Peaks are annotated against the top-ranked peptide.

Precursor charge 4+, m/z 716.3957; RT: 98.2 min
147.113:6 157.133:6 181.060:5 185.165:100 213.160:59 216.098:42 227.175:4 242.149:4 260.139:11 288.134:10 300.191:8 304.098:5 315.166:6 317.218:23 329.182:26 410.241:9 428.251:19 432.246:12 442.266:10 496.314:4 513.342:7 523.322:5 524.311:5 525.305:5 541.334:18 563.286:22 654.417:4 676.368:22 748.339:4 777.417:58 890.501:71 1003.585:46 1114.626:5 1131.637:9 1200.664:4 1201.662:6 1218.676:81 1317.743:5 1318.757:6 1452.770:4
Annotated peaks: 147.113 (y1 +K) | 1452.770 (y13) | 890.501 (y16(2+) +TIL) | 1131.637 (y20(2+)) | 288.134 (b2 +TW) | 432.246 (y4-H2O) | 563.286 (y10-H2O(2+)) | 260.139 (a2)
Matches:
#1 TWVTLKPEQTILPLVDEALQHTTTK (prob. 60%)
Measured neutral mass: 2861.554 Da

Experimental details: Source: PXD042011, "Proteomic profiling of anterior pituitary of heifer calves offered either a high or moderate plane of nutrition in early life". Source organism: Bos taurus. Sample conditions: material: anterior pituitary; treatment: high plane of nutrition; time: 21 weeks of age. Proteins were digested with trypsin. Spectra from Q Exactive HF, fragmentation method HCD.